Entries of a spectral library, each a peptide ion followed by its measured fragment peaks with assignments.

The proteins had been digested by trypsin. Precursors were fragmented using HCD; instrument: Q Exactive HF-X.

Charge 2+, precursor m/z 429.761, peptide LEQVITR
[101.073]=8.4 <imm(Q)>
[102.056]=3.8 <imm(E)>
[107.313]=3.0
[112.089]=2.8 <imm(R-17)>
[115.088]=3.7
[129.104]=11.0
[129.115]=2.1 <imm(R)>
[130.088]=2.0
[136.077]=11.4
[147.114]=3.5
[155.083]=9.2
[157.099]=2.5
[157.111]=2.0 <y1-18>
[158.094]=5.2 <y1-17>
[175.121]=57.4 <y1>
[175.139]=2.3
[183.115]=2.4
[185.167]=9.4
[187.147]=2.2
[197.131]=2.9
[207.115]=3.4
[215.142]=41.7 <a2>
[230.079]=2.2
[240.100]=4.8 <int EQ-18>
[243.137]=19.3 <b2>
[246.127]=6.6
[254.152]=9.9
[255.156]=16.0
[256.153]=3.1
[257.163]=3.4
[258.113]=2.1 <int EQ>
[259.144]=3.0 <y2-17>
[271.181]=4.3
[272.183]=8.0
[274.123]=3.7
[276.170]=12.7 <y2>
[299.691]=15.7 <y5-18(2+)>
[300.916]=2.7
[314.187]=3.0
[315.189]=7.1
[339.170]=2.3
[369.236]=11.0
[371.197]=7.2 <b3>
[387.247]=2.7
[389.256]=19.9 <y3>
[395.217]=7.4
[404.195]=1.9
[411.259]=19.3
[412.243]=100.0
[417.655]=2.1
[487.306]=2.1
[488.326]=22.9 <y4>
[517.286]=2.7
[586.379]=5.6
[598.376]=4.9 <y5-18>
[599.360]=10.0 <y5-17>
[616.385]=55.6 <y5>
[623.328]=2.3
[646.353]=6.7
[694.371]=2.7
[701.423]=3.2
[727.414]=4.5 <y6-18>
[745.430]=21.5 <y6>
[759.434]=2.8
Assignment confidence: 99%

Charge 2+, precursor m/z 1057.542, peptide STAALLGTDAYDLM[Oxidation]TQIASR
[171.079]=10.5 <b2-18>
[175.121]=15.0 <y1>
[185.131]=8.8 <int AL>
[185.167]=11.4
[186.126]=12.7
[213.163]=15.6
[214.122]=16.4
[242.117]=33.9 <b3-18>
[256.169]=26.6 <int AAL>
[260.127]=36.8 <b3>
[262.154]=24.8 <y2>
[285.160]=8.7
[296.200]=29.1
[303.170]=10.1 <a4>
[313.155]=36.8 <b4-18>
[314.211]=35.8
[331.165]=100.0 <b4>
[333.192]=48.8 <y3>
[347.234]=9.9
[369.254]=12.3 <int AALL>
[399.229]=19.1
[408.230]=27.8
[409.286]=10.4
[416.256]=27.5 <a5>
[426.239]=58.9 <b5-18>
[444.251]=86.0 <b5>
[446.275]=23.7 <y4>
[512.316]=16.2
[521.315]=17.5
[527.327]=9.7
[529.342]=10.3 <a6>
[539.326]=22.1 <b6-18>
[557.336]=25.5 <b6>
[574.339]=13.9 <y5>
[675.388]=23.8 <y6>
[822.423]=17.6 <y7>
[839.510]=29.0
[844.461]=22.8
[871.515]=9.3 <y8-64>
[883.465]=10.2 <b10-18>
[901.473]=8.7 <b10>
[935.508]=22.8 <y8>
[986.537]=13.5 <y9-64>
[1047.583]=10.4
[1048.584]=13.1
[1049.020]=11.0 <prec-17(2+)>
[1050.537]=33.7 <y9>
[1149.606]=13.4 <y10-64>
[1213.603]=29.4 <y10>
[1220.641]=9.2 <y11-64>
[1276.695]=11.6
[1284.641]=26.1 <y11>
[1335.674]=11.9 <y12-64>
[1337.683]=10.0
[1399.674]=25.5 <y12>
[1436.724]=9.5 <y13-64>
[1493.745]=35.2 <y14-64>
[1500.717]=21.4 <y13>
[1539.735]=13.2 <y14-18>
[1540.718]=12.5
[1557.742]=77.5 <y14>
[1606.836]=12.2 <y15-64>
[1670.832]=27.4 <y15>
[1687.910]=25.4
Assignment confidence: 99%

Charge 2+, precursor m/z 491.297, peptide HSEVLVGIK
[101.073]=13.1
[102.057]=28.2 <imm(E)>
[110.073]=100.0 <imm(H)>
[120.082]=5.3
[129.068]=22.4
[129.104]=38.6 <y1-18>
[130.088]=33.4 <y1-17>
[143.120]=26.8
[145.063]=6.3
[147.078]=29.9
[147.115]=47.4 <y1>
[157.136]=11.2
[159.115]=12.7
[171.115]=21.0
[173.131]=4.6
[175.074]=12.4
[175.122]=7.5
[185.131]=4.3
[187.111]=6.9
[187.147]=5.9
[201.125]=5.0
[216.101]=4.0
[217.084]=5.4 <int SE>
[221.132]=5.7
[223.158]=5.5
[225.101]=13.0 <b2>
[244.096]=4.3
[245.079]=6.2
[251.153]=7.6
[258.149]=13.0
[260.200]=4.7 <y2>
[261.159]=5.8
[276.161]=7.4
[316.154]=4.4 <int SEV>
[317.222]=13.5 <y3>
[416.292]=6.0 <y4>
[441.224]=5.0
[453.215]=8.8 <b4>
[470.252]=4.2
[482.291]=25.4 <prec-18(2+)>
[500.741]=6.5
[501.243]=7.2
[522.264]=4.6
[524.265]=5.9
[548.284]=4.2 <b5-18>
[566.299]=12.4 <b5>
[588.259]=5.1
[594.295]=5.5
[623.330]=6.7
[624.406]=4.1
[632.335]=5.5
[636.319]=5.8
[687.333]=5.0
[700.349]=5.5
[704.379]=5.4 <b7-18>
[722.392]=13.5 <b7>
[736.374]=4.3
[757.505]=7.1
[796.393]=7.6
[802.441]=10.5
[844.524]=18.6 <y8>
[865.436]=5.1
[936.474]=8.1
[1000.478]=5.4
Assignment confidence: 99%

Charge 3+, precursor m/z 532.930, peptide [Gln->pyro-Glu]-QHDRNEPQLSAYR
[102.057]=8.8 <imm(E)>
[110.073]=7.0 <imm(H)>
[115.088]=17.2
[120.082]=7.8
[129.104]=21.6
[130.088]=10.3
[136.077]=10.5 <imm(Y)>
[143.120]=16.2
[147.115]=22.1
[157.136]=11.0
[171.115]=9.8
[175.121]=22.5 <y1>
[221.107]=12.0 <a2>
[226.121]=28.3 <int PQ>
[234.148]=6.7
[244.095]=6.5 <int NE>
[249.101]=17.5 <b2>
[260.200]=14.2
[267.120]=20.4
[300.928]=9.3
[317.642]=24.6 <b5(2+)>
[321.160]=7.3 <y2-17>
[338.190]=7.0 <y2>
[368.165]=34.2
[373.651]=11.5 <b6-17(2+)>
[382.164]=58.7 <b6(2+)>
[389.247]=6.3
[407.688]=8.8
[409.222]=37.6 <y3>
[417.733]=26.7 <y7(2+)>
[423.174]=11.3
[430.200]=9.6
[430.692]=47.1 <b7(2+)>
[439.204]=21.3
[439.750]=6.9
[447.267]=9.5
[455.058]=6.5
[457.206]=10.6
[480.723]=10.2
[486.211]=8.2 <b8-17(2+)>
[494.212]=9.7
[494.722]=25.7 <b8(2+)>
[496.258]=100.0 <y4>
[520.233]=8.7 <b4>
[521.247]=8.9
[521.581]=9.7
[523.261]=8.4
[523.764]=10.0
[527.254]=8.2 <prec-17(3+)>
[552.307]=6.2
[609.343]=82.3 <y5>
[623.349]=15.8
[634.275]=23.0 <b5>
[674.844]=12.0 <y11(2+)>
[720.377]=20.1 <y6-17>
[735.324]=21.8 <a6>
[737.404]=22.8 <y6>
[738.417]=6.4
[763.321]=76.3 <b6>
[799.424]=7.2
[817.433]=6.9 <y7-17>
[834.458]=32.8 <y7>
[893.518]=11.1
[988.436]=14.1 <b8>
Assignment confidence: 99%